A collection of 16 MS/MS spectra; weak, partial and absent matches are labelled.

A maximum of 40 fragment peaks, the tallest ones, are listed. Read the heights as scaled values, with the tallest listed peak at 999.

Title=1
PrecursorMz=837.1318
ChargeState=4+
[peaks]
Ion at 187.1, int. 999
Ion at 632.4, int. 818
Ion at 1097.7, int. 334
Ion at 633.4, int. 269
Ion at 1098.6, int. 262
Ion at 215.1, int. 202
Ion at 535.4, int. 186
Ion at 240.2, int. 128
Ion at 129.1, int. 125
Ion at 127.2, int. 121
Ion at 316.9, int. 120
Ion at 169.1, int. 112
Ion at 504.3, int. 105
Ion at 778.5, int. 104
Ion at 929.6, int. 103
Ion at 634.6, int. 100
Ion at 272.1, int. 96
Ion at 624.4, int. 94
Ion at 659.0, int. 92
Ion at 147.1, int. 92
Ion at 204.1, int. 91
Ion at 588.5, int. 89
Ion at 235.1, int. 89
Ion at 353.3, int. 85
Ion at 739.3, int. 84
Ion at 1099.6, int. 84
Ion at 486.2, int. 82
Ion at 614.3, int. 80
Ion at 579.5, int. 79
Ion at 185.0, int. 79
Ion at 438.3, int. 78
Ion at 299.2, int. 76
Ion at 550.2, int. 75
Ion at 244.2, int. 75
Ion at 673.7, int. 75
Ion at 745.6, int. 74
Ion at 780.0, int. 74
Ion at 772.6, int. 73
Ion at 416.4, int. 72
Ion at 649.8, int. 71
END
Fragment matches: none made
Peptide call: no reliable match
Observed mass: 3344.498 Da

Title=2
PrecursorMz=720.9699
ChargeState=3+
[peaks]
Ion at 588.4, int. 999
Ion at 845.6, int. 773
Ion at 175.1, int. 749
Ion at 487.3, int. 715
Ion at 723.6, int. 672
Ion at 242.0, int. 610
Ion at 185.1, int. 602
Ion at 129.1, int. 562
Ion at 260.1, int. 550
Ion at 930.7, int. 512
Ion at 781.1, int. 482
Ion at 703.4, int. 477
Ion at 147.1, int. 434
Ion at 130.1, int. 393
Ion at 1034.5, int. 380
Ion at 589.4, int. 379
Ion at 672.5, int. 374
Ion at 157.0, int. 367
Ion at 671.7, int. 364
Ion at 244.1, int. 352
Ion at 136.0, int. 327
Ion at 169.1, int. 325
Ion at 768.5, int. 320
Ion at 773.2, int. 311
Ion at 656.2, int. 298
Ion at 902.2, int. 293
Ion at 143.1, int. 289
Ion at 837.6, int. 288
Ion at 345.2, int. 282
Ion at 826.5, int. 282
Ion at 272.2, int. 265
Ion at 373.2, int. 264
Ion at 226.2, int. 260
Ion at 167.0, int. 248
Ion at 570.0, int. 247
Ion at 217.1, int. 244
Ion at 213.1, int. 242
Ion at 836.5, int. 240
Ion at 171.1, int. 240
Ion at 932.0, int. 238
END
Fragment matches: none made
Peptide call: unassigned
Observed mass: 2159.888 Da

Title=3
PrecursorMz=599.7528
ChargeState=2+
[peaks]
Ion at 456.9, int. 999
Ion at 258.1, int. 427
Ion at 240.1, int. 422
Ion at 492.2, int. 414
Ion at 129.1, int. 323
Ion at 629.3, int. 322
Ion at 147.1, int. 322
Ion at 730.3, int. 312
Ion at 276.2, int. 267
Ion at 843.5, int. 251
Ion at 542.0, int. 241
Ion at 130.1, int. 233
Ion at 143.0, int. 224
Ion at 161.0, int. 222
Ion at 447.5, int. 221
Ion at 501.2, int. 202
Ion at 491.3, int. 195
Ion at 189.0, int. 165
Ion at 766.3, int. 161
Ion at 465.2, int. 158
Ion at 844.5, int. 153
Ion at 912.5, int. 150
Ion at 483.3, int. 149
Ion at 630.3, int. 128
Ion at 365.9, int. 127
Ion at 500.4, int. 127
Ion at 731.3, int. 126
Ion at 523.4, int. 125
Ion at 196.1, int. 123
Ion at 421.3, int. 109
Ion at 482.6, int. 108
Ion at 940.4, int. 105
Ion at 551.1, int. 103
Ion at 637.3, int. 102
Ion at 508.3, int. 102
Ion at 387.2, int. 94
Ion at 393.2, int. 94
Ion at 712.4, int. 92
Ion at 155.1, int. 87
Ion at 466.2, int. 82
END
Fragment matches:
129.1 y1-H2O
147.1 y1
161.0 a2
189.0 b2
258.1 b3-H3PO4
276.2 y2
365.9 y6^2
387.2 y3-H2O
456.9 y8-H3PO4^2
492.2 y4
500.4 y9-H3PO4^2
629.3 y5
630.3 y5 iso1
730.3 y6
731.3 y6 iso1
766.3 a7
843.5 y7
844.5 y7 iso1
912.5 y8-H3PO4
Peptide call: TSS[Phospho]LTHSEEK [probable, 85%] or TSSLT[Phospho]HSEEK [outside chance, 10%]
Positional isomers that this scan does not fully resolve.
Error: -0.3 ppm
Matched intensity: 61%
Protein match: Ran-binding protein 3 (Ranbp3, Q9CT10)
Observed mass: 1197.491 Da

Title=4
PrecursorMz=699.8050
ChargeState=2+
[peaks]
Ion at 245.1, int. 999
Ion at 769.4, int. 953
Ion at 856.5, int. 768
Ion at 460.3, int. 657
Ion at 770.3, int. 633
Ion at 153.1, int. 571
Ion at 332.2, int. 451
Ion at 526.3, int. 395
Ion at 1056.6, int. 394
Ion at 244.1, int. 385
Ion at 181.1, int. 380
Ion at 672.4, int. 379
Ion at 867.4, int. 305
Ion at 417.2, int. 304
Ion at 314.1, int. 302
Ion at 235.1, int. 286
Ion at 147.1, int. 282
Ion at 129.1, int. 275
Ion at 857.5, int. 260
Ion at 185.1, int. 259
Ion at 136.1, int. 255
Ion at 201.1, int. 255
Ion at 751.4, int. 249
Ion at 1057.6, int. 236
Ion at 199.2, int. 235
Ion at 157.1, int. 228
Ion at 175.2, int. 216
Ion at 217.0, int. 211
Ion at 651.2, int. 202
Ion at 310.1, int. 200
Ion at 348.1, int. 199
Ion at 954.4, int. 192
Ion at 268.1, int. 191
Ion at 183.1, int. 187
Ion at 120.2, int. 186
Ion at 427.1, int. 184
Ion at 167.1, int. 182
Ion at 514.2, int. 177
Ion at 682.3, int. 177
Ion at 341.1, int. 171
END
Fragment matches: none made
Peptide call: unassigned
Observed mass: 1397.595 Da

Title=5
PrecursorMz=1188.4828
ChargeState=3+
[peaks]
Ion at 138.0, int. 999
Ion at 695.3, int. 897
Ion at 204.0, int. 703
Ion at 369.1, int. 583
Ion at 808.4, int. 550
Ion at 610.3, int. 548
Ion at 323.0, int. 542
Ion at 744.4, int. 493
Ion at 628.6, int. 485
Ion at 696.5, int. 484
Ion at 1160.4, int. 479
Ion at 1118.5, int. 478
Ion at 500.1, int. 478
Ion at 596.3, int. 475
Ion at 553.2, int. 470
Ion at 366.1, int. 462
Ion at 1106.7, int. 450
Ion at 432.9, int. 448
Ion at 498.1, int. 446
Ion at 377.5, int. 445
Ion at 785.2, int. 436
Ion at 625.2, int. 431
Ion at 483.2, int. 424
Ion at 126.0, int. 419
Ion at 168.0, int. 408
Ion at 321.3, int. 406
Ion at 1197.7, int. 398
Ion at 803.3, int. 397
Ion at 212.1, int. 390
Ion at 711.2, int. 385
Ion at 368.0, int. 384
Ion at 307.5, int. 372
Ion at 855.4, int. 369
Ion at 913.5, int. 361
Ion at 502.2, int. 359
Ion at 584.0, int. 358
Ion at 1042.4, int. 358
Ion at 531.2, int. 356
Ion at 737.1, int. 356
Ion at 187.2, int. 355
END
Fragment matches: none made
Peptide call: no reliable match
Observed mass: 3562.427 Da

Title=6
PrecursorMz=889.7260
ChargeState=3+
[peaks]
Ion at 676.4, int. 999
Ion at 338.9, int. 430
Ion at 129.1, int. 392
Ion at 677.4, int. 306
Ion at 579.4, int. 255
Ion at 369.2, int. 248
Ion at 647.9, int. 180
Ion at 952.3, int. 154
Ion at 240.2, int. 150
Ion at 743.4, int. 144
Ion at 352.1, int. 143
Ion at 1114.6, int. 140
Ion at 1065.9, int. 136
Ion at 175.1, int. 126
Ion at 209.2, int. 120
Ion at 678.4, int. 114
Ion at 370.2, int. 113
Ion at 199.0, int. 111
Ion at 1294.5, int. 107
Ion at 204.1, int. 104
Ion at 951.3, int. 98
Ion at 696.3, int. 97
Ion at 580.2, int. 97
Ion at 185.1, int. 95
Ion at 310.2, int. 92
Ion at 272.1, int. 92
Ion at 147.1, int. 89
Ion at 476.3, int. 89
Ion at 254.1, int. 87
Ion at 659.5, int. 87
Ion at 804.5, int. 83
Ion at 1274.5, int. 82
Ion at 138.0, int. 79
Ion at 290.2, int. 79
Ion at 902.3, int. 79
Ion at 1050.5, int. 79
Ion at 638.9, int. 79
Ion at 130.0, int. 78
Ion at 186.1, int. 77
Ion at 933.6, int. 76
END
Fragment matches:
175.1 y1
185.1 y3^2
199.0 a2
209.2 b2-H2O
254.1 y2-H2O
272.1 y2
290.2 y5^2
338.9 y6^2
352.1 y3-NH3
369.2 y3
579.4 y5
580.2 y5 iso1
638.9 y11^2
659.5 y6-NH3
676.4 y6
677.4 y6 iso1
743.4 y19^3 or y20-H3PO4^3
804.5 y7
902.3 y16-H3PO4^2
933.6 y8
951.3 y16^2
1065.9 y18^2 or y19-H3PO4^2
1114.6 y19^2
Peptide call: EPDPPDDRDAS[Phospho]DVEDEKPPLPPR picked at isotope +1 [secure, 99%]
Matched intensity: 66%
Protein match: Phosphatidylinositol 3,4,5-trisphosphate 5-phosphatase 2 (Inppl1, Q6P549)
Observed mass: 2666.156 Da (M+1 peak)

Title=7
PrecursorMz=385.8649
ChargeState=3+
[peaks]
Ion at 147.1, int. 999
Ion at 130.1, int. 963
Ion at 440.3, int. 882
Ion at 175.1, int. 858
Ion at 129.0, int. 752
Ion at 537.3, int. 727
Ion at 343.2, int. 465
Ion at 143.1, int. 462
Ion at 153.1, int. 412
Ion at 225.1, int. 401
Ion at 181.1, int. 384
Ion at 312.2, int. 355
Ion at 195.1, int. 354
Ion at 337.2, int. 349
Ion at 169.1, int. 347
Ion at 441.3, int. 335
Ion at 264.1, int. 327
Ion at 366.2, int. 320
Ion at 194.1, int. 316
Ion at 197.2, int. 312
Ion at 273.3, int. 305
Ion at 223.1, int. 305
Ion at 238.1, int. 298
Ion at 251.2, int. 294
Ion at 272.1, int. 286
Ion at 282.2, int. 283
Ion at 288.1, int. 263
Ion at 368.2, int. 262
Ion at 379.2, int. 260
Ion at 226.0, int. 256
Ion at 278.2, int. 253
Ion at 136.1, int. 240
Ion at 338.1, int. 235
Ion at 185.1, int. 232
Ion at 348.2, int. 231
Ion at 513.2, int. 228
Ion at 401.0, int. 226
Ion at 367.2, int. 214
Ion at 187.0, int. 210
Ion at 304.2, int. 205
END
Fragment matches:
129.0 y1-H2O
143.1 b2
147.1 y1
343.2 y3
440.3 y4
441.3 y4 iso1
537.3 y5
Peptide call: AAPTT[Phospho]PPPPVK [uncertain, 60%] or AAPT[Phospho]TPPPPVK [uncertain, 40%]
Positional isomers that this scan does not fully resolve.
Protein match: NCK-interacting protein with SH3 domain (Nckipsd, Q9ESJ4)
Observed mass: 1154.573 Da

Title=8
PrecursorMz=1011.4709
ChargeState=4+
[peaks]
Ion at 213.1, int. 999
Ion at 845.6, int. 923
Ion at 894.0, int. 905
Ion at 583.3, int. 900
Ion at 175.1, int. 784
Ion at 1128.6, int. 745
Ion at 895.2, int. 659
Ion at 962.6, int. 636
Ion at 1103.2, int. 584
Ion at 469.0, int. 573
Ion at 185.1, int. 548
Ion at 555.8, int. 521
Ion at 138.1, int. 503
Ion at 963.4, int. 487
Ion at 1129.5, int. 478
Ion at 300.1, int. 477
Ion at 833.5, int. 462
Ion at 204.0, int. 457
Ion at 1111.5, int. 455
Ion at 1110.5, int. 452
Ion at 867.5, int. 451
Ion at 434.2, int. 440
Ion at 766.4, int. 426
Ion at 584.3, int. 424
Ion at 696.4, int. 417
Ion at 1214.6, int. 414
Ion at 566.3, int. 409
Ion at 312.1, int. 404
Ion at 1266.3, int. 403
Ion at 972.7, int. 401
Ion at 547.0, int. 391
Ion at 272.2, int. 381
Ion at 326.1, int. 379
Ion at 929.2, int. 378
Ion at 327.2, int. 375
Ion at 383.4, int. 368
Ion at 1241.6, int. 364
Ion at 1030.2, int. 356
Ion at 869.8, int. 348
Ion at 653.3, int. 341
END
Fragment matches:
175.1 y1
312.1 y2
434.2 b8^2
566.3 b5
583.3 y5
584.3 y5 iso1
653.3 b6
696.4 y6
766.4 b7
833.5 y7
845.6 y14^2
867.5 b8
962.6 y8
963.4 y8 iso1
972.7 y25^3
1103.2 y19-H3PO4^2
1111.5 b11-NH3
1128.6 b11
1129.5 b11 iso1
1241.6 b12 or b24-H3PO4^2
1266.3 y21^2
Peptide call: RPPSQSLTSSSLSSPDIFDSPS[Phospho]PEEDKEEHISLAHR [uncertain, 40%] or RPPSQSLTSSSLSSPDIFDS[Phospho]PSPEEDKEEHISLAHR [outside chance, 30%] or RPPSQSLTSSSLSS[Phospho]PDIFDSPSPEEDKEEHISLAHR [outside chance, 20%]
Positional isomers that this scan does not fully resolve.
Protein match: SH3 domain-containing kinase-binding protein 1 (Sh3kbp1, Q8R550)
Observed mass: 4041.854 Da

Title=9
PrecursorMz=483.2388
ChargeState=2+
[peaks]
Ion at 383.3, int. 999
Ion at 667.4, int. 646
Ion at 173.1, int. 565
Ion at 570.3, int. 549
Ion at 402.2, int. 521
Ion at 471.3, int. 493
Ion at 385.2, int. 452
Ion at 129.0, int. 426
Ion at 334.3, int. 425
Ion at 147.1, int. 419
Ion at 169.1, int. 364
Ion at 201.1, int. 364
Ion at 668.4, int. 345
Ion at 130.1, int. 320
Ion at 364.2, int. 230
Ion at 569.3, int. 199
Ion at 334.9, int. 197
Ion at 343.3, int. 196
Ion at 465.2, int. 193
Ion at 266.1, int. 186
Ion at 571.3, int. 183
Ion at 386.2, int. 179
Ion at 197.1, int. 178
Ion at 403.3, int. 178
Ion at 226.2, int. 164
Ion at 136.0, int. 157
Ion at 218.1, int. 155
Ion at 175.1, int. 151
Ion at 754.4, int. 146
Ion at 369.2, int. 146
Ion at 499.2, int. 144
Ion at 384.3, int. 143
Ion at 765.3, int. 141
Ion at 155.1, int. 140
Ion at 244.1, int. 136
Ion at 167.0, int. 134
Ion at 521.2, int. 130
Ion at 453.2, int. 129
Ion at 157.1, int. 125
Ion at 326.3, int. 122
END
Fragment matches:
129.0 y1-H2O
147.1 y1
173.1 a2
201.1 b2
218.1 y2
334.3 y7-H3PO4^2
334.9 y6^2
383.3 y7^2
402.2 y4
403.3 y4 iso1
471.3 y5-H3PO4
569.3 y5
570.3 y6-H3PO4
571.3 y6-H3PO4 iso1
667.4 y7-H3PO4
754.4 y8-H3PO4
765.3 y7
Peptide call: LSPVS[Phospho]PSAK [secure, 99%]
Error: -0.0 ppm
Matched intensity: 60%
Protein match: Ankyrin-2 (Ank2, Q8C8R3)
Observed mass: 964.463 Da

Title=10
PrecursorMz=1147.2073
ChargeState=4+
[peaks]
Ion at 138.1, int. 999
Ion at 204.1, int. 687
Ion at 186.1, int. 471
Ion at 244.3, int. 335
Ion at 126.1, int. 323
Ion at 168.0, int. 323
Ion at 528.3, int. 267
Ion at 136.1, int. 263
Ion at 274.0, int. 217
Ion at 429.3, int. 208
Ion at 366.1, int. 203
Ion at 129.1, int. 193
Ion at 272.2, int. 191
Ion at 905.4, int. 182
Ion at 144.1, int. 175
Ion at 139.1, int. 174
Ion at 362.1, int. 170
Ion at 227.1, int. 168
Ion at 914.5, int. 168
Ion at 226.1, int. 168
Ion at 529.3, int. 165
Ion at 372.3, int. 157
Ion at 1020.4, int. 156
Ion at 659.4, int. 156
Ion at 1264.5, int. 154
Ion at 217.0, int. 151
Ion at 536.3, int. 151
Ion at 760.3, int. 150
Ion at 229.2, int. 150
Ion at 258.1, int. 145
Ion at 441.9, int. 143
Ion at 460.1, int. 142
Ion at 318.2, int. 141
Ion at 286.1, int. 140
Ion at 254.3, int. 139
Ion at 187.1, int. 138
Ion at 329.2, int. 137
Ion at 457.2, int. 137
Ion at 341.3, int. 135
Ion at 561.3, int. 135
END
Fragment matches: none made
Peptide call: no peptide assigned
Observed mass: 4584.800 Da

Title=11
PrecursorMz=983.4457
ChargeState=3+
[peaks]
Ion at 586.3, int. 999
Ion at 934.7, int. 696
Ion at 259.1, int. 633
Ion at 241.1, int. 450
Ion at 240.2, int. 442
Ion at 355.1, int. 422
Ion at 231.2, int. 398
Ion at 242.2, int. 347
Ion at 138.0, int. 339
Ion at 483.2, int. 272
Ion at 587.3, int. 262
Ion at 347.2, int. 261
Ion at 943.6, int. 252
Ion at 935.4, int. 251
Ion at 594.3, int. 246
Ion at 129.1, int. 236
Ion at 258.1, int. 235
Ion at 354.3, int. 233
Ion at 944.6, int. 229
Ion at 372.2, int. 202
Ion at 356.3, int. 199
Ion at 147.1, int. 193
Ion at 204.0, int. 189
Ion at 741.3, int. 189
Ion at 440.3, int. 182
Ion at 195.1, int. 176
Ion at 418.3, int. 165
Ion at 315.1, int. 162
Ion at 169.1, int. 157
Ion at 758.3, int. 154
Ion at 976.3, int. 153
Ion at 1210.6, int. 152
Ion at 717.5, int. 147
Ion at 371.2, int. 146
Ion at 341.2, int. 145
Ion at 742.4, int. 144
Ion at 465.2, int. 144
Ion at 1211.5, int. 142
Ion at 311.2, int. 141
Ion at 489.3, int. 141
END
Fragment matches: none made
Peptide call: unidentified
Observed mass: 2947.315 Da

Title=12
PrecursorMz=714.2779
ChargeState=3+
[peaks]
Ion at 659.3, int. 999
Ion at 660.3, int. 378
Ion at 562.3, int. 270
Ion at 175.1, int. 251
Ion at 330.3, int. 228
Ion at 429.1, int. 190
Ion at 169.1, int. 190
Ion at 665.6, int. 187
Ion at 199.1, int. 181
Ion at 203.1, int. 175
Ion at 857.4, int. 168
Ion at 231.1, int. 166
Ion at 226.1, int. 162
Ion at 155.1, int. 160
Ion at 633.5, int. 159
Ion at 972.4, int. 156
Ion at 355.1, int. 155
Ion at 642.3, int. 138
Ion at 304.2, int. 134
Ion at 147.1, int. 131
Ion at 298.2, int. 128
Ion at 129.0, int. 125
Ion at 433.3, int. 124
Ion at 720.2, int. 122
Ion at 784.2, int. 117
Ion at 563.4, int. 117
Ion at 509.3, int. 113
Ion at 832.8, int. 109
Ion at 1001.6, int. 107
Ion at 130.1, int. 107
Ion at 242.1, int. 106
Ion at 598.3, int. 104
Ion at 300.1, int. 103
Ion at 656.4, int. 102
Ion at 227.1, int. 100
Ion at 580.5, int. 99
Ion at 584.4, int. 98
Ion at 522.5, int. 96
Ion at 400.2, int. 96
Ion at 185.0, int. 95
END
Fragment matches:
155.1 b2
175.1 y1
226.1 b3
304.2 y2
330.3 y5^2
355.1 b4
433.3 y3
509.3 b6-H2O
562.3 y4
563.4 y4 iso1
598.3 b7
642.3 y5-NH3
659.3 y5
660.3 y5 iso1
784.2 b9
857.4 y7-H3PO4
972.4 y8-H3PO4
Peptide call: GPAETAAADSEADT[Phospho]DPEEER [secure, 98%]
Error: +0.1 ppm
Matched intensity: 56%
Protein match: F-box only protein 31 (Fbxo31, Q3TQF0)
Observed mass: 2139.812 Da

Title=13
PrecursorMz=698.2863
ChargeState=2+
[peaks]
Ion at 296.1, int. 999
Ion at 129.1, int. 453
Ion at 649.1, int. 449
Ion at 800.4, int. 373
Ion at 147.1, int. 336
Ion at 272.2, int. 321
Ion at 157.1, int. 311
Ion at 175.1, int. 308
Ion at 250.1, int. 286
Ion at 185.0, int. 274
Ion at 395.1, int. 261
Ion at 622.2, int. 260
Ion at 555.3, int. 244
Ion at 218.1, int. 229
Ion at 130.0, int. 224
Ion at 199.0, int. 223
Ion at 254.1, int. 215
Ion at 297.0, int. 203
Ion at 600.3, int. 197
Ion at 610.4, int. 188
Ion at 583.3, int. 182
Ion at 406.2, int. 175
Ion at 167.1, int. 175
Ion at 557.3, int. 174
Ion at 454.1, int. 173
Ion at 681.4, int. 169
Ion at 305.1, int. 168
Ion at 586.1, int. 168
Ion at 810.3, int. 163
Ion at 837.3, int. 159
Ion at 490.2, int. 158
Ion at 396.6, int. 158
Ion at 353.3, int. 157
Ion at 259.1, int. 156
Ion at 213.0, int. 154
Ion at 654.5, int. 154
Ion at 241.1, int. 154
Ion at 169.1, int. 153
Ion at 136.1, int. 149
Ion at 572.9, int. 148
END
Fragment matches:
129.1 y1-H2O
147.1 y1
157.1 a2
167.1 b2-H2O
185.0 b2
218.1 y2
254.1 b3-H2O
272.2 b3
305.1 y3
406.2 y4
557.3 y11-H3PO4^2
586.1 b5
622.2 y6
649.1 precursor-H3PO4^2
810.3 y8
Peptide call: SPSFS[Phospho]STSETSAK [favoured, 70%] or SPS[Phospho]FSSTSETSAK [outside chance, 25%]
Positional isomers that this scan does not fully resolve.
Protein match: Trafficking protein particle complex subunit 12 (Trappc12, Q8K2L8)
Observed mass: 1394.558 Da

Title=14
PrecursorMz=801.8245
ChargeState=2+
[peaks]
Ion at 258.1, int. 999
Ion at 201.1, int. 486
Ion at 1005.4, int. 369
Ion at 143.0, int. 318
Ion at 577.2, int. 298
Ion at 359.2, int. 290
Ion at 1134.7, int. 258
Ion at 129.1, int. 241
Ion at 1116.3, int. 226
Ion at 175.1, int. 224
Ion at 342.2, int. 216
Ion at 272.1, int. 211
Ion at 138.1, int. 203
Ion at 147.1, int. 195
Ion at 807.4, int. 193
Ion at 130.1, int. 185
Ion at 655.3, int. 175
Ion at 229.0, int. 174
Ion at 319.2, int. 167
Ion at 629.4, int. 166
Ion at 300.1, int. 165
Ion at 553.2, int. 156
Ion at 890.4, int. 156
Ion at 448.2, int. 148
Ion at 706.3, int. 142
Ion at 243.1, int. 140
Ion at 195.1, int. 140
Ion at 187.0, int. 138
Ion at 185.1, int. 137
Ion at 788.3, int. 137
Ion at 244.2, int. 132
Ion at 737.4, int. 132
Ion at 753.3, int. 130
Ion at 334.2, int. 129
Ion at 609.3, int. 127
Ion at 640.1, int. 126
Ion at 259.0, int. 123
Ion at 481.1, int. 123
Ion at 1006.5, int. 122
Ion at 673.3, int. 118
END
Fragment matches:
129.1 y1-H2O
143.0 b2
147.1 y1
201.1 y2-NH3
258.1 b3
319.2 y3
448.2 y4
577.2 y5
673.3 y11^2
706.3 y6
753.3 precursor-H3PO4^2
807.4 y7
890.4 y8-H3PO4
1005.4 y9-H3PO4
1006.5 y9-H3PO4 iso1
Peptide call: AADLEDT[Phospho]TEEETAK [probable, 90%] or AADLEDTT[Phospho]EEETAK [outside chance, 5%]
Positional isomers that this scan does not fully resolve.
Error: -0.1 ppm
Matched intensity: 49%
Protein match: SRSF protein kinase 2 (Srpk2, O54781)
Observed mass: 1601.634 Da

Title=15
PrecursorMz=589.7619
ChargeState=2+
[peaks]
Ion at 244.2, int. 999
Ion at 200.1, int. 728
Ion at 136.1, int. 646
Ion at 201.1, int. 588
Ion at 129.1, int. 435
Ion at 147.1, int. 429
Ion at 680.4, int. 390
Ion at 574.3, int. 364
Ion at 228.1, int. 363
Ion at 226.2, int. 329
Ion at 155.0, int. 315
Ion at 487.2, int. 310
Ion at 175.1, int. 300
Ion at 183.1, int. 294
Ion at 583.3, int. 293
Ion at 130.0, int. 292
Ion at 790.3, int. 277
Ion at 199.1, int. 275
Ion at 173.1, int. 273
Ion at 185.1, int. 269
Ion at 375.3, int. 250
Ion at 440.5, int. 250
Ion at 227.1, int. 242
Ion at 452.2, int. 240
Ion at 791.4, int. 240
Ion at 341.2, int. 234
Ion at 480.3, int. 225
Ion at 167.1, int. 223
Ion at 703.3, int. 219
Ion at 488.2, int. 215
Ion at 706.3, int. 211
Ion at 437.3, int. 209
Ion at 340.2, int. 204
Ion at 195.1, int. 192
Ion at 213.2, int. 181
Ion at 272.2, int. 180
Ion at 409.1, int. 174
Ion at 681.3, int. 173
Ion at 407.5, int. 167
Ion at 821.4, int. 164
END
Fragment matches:
129.1 y1-H2O
147.1 y1
173.1 a2
183.1 b2-H2O
226.2 y2-H2O
244.2 y2
340.2 y3-NH3
375.3 y7-H3PO4^2
583.3 y5
680.4 y6
681.3 y6 iso1
Peptide call: EAMS[Phospho]PPEIPK [secure, 99%]
Error: +0.2 ppm
Matched intensity: 33%
Protein match: Calmodulin-binding transcription activator 1 (Camta1, A2A891)
Observed mass: 1177.509 Da

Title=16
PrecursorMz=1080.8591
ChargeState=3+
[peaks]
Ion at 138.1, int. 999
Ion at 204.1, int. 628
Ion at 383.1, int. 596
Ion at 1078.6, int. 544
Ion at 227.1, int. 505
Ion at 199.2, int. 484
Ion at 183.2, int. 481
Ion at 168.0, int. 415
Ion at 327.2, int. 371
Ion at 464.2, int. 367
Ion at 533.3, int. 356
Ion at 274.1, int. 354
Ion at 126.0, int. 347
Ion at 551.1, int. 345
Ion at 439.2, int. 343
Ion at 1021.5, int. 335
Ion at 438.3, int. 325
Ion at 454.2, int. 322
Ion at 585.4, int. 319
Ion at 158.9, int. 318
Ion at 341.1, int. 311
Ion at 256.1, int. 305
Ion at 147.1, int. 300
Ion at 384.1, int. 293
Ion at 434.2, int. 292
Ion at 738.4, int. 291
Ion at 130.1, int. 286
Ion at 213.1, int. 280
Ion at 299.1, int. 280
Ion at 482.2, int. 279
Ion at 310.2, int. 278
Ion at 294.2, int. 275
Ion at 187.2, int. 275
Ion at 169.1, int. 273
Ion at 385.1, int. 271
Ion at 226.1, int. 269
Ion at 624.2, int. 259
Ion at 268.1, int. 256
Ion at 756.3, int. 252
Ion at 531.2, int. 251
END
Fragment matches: none made
Peptide call: none found
Observed mass: 3239.555 Da

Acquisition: The sample under study is from Mus musculus. Mass spectrometer: Orbitrap Fusion Lumos. Expect fragment mass errors of up to 0.5 m/z.